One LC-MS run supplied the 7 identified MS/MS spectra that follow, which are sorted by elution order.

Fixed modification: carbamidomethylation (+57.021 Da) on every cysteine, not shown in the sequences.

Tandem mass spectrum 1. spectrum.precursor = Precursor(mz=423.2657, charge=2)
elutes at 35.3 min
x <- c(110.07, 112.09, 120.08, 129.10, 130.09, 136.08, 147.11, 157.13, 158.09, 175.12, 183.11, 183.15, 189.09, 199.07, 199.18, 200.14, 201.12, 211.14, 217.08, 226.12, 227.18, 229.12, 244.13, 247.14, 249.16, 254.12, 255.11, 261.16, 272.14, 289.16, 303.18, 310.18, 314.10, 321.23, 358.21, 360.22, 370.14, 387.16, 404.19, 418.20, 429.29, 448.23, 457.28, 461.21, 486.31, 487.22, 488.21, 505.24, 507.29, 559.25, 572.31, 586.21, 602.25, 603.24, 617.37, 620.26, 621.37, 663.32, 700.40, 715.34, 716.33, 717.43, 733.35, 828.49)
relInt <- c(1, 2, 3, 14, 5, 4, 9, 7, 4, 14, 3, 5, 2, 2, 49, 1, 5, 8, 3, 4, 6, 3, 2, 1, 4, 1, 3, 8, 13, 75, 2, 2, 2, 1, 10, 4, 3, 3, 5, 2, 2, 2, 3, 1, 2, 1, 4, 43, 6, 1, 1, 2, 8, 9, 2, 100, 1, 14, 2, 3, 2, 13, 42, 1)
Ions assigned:
| m/z | ion |
|---|---|
| 147.11 | y1 +K |
| 261.16 | y2 +N |
| 360.22 | y3 +V |
| 507.29 | y4 +F |
| 717.43 | y6 +PL |
| 486.31 | b4 |
| 129.10 | y1-H2O |
| 130.09 | y1-NH3 |
| 244.13 | y2-NH3 |
| 700.40 | y6-NH3 |
| 321.23 | b3-H2O |
| 120.08 | Imm-F |
Best candidate: KPLFVNK
Estimated probability: 0.90
Share of listed intensity explained: 12% | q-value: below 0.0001 | Protein match: Uncharacterized protein (g.6961, A0A1B6GQ76)

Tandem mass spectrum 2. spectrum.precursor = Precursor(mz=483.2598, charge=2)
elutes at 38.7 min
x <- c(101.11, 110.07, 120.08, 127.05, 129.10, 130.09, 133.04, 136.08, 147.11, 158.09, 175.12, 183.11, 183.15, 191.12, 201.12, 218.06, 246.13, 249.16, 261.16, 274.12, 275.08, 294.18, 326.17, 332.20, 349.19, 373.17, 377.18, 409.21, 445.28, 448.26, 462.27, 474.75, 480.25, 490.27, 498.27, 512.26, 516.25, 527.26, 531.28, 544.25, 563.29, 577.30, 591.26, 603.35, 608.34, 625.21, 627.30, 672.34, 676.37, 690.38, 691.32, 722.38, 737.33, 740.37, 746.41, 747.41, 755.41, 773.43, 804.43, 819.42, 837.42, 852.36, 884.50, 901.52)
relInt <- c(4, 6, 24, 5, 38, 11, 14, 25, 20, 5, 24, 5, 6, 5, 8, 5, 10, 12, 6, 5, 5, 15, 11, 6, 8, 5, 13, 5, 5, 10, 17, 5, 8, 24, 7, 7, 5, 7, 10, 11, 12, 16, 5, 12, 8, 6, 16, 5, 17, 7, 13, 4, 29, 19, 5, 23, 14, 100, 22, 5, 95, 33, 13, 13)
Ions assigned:
| m/z | ion |
|---|---|
| 147.11 | y1 +K |
| 294.18 | y2 +F |
| 512.26 | y4 +M[+15.9949]A |
| 740.37 | y6 +LD |
| 837.42 | y7 +P |
| 672.34 | b6 |
| 819.42 | b7 +F |
| 129.10 | y1-H2O |
| 130.09 | y1-NH3 |
| 448.26 | y4-CH4SO |
| 563.29 | y5-CH4SO |
| 676.37 | y6-CH4SO |
| 773.43 | y7-CH4SO |
| 608.34 | b6-CH4SO |
| 755.41 | b7-CH4SO |
| 101.11 | a1 |
| 474.75 | prec-NH3(2+) |
| 326.17 | PLD internal |
| 544.25 | PLDM[+15.9949]A internal |
| 691.32 | PLDM[+15.9949]AF internal |
| 120.08 | Imm-F |
Best candidate: KPLDM[+15.9949]AFK
Estimated probability: 0.99
Share of listed intensity explained: 49% | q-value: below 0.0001 | Protein match: Uncharacterized protein (g.46380, A0A1B6GPX4)
Likely also present: LDCDLSSR, 2+, precursor 483.22. Ions: y1 175.12, y3 349.19, y4 462.27, y5 577.30, y6 737.33, y7 852.36

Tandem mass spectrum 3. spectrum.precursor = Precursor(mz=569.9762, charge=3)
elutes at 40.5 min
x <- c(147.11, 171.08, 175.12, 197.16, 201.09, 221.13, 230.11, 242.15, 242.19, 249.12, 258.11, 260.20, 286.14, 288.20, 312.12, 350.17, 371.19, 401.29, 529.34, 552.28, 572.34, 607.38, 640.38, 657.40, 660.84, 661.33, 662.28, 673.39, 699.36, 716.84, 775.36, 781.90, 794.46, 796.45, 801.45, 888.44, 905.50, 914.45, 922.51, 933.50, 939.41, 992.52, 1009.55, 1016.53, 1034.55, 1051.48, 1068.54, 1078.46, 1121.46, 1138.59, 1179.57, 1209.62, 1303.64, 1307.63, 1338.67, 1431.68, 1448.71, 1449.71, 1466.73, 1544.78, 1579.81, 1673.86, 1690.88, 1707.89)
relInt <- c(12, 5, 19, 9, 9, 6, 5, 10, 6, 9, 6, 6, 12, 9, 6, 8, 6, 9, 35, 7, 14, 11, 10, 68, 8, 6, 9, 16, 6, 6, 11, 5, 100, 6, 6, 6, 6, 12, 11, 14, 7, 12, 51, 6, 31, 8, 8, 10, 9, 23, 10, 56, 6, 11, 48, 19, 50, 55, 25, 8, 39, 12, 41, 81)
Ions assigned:
| m/z | ion |
|---|---|
| 175.12 | y1 +R |
| 288.20 | y2 +L |
| 401.29 | y3 +L |
| 529.34 | y4 +Q |
| 657.40 | y5 +Q |
| 794.46 | y6 +H |
| 1009.55 | y8 +SQ |
| 1138.59 | y9 +E |
| 1209.62 | y10 +A |
| 1338.67 | y11 +E |
| 1466.73 | y12 +Q |
| 1579.81 | y13 +L |
| 242.19 | b2 +KL |
| 699.36 | b6 |
| 914.45 | b8 +SQ |
| 1179.57 | b10 +HQ |
| 1307.63 | b11 +Q |
| 640.38 | y5-NH3 |
| 992.52 | y8-NH3 |
| 660.84 | y11-H2O(2+) |
| 661.33 | y11-NH3(2+) |
| 1448.71 | y12-H2O |
| 1449.71 | y12-NH3 |
| 781.90 | y13-NH3(2+) |
| 201.09 | EA internal |
| 230.11 | QE-CO internal |
| 242.15 | LQ internal |
| 258.11 | QE internal |
| 371.19 | LQE internal |
Best candidate: KLQEAESQHQQLLR
Estimated probability: 0.99
Share of listed intensity explained: 62% | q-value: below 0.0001 | Protein match: Tektin (g.23911, A0A1B6GN08)

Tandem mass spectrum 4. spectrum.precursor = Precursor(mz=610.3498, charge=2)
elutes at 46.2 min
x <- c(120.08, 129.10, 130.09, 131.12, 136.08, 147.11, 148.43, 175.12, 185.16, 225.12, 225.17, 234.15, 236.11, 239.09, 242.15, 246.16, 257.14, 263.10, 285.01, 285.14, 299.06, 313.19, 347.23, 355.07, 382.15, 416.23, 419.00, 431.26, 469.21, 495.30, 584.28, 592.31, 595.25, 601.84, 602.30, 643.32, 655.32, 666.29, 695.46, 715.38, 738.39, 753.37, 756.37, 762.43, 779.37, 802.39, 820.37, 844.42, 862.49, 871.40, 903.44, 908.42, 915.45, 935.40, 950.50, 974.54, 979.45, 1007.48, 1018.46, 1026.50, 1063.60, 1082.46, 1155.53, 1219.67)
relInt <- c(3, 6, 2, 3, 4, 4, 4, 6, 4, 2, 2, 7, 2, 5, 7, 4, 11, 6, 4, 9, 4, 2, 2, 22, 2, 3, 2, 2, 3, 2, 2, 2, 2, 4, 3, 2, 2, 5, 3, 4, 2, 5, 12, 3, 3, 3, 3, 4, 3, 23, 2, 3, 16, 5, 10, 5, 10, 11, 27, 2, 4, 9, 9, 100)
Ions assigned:
| m/z | ion |
|---|---|
| 175.12 | y1 +R |
| 246.16 | y2 +A |
| 950.50 | y8 |
| 1063.60 | y9 +I |
| 974.54 | b8 |
| 601.84 | prec-NH3(2+) |
Best candidate: RIPVHELEAR
Estimated probability: 0.90
Share of listed intensity explained: 7% | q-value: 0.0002 | Protein match: Mitochondrial-processing peptidase subunit beta (g.26414, A0A1B6GLP2)
Likely also present: LQAELADM[+15.9949]TGR, 2+, precursor 610.80. Ions: b2 242.15, b3 313.19, y5 595.25, y6 666.29, y7 779.37, y8 908.42, y9 979.45

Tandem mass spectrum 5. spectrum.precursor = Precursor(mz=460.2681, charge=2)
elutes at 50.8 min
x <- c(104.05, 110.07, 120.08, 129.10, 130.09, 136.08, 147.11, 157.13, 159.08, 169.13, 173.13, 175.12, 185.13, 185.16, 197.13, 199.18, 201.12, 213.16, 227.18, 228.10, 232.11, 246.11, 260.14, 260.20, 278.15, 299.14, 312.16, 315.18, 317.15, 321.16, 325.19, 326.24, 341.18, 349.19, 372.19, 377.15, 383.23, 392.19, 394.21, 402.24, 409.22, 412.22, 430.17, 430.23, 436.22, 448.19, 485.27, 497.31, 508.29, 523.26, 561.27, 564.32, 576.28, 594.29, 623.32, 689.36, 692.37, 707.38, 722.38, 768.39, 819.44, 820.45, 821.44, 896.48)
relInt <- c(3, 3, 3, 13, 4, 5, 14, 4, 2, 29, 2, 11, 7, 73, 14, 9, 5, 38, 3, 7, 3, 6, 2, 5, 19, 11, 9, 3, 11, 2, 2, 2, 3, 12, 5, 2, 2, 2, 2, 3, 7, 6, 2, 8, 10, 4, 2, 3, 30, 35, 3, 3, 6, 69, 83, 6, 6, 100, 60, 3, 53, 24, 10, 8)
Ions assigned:
| m/z | ion |
|---|---|
| 147.11 | y1 +K |
| 278.15 | y2 +M |
| 349.19 | y3 +A |
| 436.22 | y4 +S |
| 523.26 | y5 +S |
| 594.29 | y6 +A |
| 707.38 | y7 +I |
| 213.16 | b2 +VL |
| 326.24 | b3 +I |
| 129.10 | y1-H2O |
| 130.09 | y1-NH3 |
| 260.14 | y2-H2O |
| 576.28 | y6-H2O |
| 689.36 | y7-H2O |
| 185.16 | a2 |
| 157.13 | IA-CO internal |
| 159.08 | AS internal |
| 185.13 | IA internal |
| 199.18 | LI-CO internal |
| 227.18 | LI internal |
| 228.10 | ASS-H2O internal |
| 246.11 | ASS internal |
| 317.15 | ASSA internal |
| 377.15 | SSAM internal |
| 104.05 | Imm-M |
Best candidate: VLIASSAMK
Estimated probability: 0.99
Share of listed intensity explained: 51% | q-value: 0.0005 | Protein match: Succinate--CoA ligase [ADP-forming] subunit beta, mitochondrial (g.31321, A0A1B6FWG5)

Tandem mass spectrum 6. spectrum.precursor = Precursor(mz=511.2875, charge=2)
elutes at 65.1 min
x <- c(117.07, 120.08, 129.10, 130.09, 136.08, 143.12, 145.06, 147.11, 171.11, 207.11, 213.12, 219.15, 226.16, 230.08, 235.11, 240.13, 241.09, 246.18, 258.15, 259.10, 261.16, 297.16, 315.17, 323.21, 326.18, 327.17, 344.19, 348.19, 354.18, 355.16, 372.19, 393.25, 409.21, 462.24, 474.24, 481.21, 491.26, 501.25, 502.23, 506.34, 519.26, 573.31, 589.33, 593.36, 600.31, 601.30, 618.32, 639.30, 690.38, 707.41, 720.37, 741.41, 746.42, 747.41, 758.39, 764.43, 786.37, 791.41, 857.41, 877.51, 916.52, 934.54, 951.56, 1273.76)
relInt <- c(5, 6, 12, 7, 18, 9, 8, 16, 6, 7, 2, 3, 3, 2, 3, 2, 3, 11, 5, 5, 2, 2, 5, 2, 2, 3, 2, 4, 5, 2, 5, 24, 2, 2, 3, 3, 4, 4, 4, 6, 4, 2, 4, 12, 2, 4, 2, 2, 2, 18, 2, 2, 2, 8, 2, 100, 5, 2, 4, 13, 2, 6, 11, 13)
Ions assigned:
| m/z | ion |
|---|---|
| 147.11 | y1 +K |
| 246.18 | y2 +V |
| 393.25 | y3 +F |
| 506.34 | y4 +I |
| 593.36 | y5 +S |
| 707.41 | y6 +N |
| 764.43 | y7 +G |
| 877.51 | y8 +L |
| 934.54 | y9 +G |
| 145.06 | b2 +SG |
| 258.15 | b3 +L |
| 315.17 | b4 +G |
| 129.10 | y1-H2O |
| 130.09 | y1-NH3 |
| 690.38 | y6-NH3 |
| 746.42 | y7-H2O |
| 747.41 | y7-NH3 |
| 916.52 | y9-H2O |
| 240.13 | b3-H2O |
| 297.16 | b4-H2O |
| 758.39 | b8-H2O |
| 117.07 | a2 |
| 143.12 | GL-CO internal |
| 171.11 | GL internal |
| 241.09 | GNS-H2O internal |
| 259.10 | GNS internal |
| 261.16 | IF internal |
| 348.19 | SIF internal |
| 372.19 | LGNS internal |
| 462.24 | NSIF internal |
| 120.08 | Imm-F |
Best candidate: SGLGNSIFVK
Estimated probability: 0.99
Share of listed intensity explained: 70% | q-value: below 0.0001
Likely also present: YAFETFDK, 2+, precursor 510.74. Ions: b2 235.11, y3 409.21, y5 639.30, y6 786.37, y7 857.41

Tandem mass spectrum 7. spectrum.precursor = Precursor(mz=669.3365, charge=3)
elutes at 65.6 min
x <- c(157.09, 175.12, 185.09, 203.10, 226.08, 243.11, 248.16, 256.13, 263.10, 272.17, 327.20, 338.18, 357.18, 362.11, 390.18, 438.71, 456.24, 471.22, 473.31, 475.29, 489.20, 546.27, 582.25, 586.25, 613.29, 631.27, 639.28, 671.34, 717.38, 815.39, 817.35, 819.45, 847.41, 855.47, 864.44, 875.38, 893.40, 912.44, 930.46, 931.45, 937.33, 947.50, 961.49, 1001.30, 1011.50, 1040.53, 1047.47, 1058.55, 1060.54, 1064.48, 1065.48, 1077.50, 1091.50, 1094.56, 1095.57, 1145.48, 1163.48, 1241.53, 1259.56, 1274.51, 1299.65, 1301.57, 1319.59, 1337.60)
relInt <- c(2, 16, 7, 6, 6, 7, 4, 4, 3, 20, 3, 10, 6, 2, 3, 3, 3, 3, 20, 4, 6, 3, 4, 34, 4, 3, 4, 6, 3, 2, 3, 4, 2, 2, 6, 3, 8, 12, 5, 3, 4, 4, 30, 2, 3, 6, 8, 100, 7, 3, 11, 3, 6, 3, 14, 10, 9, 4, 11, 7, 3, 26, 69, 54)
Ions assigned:
| m/z | ion |
|---|---|
| 473.31 | y4 |
| 717.38 | y6 +ED |
| 864.44 | y7 +F |
| 961.49 | y8 +P |
| 1058.55 | y9 +P |
| 203.10 | b2 +TT |
| 847.41 | y7-NH3 |
| 1040.53 | y9-H2O |
| 185.09 | b2-H2O |
| 256.13 | b3-H2O |
| 357.18 | b4-H2O |
| 456.24 | b5-H2O |
| 817.35 | b9-H2O |
| 327.20 | PTK internal |
| 362.11 | GSCG internal |
| 471.22 | PPFE internal |
| 489.20 | PFED internal |
| 586.25 | PPFED internal |
Best candidate: TTATVGSCGIPPFEDPTKK
Estimated probability: 0.90
Share of listed intensity explained: 38% | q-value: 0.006 | Protein match: Uncharacterized protein (g.13270, A0A1B6F1L2)

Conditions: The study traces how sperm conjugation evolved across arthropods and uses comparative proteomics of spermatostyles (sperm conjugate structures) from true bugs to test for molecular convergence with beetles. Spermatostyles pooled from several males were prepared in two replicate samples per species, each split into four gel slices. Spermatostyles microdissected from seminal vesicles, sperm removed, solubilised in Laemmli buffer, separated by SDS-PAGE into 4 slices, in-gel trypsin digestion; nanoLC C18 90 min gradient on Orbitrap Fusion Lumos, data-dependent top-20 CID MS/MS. Sample details: organism: Cuerna striata; material: spermatostyles (pooled from several males); extract: SDS-PAGE gel slice, in-gel tryptic digest; fraction: gel slice 4. Digested with trypsin. Spectrometer: Orbitrap Fusion Lumos.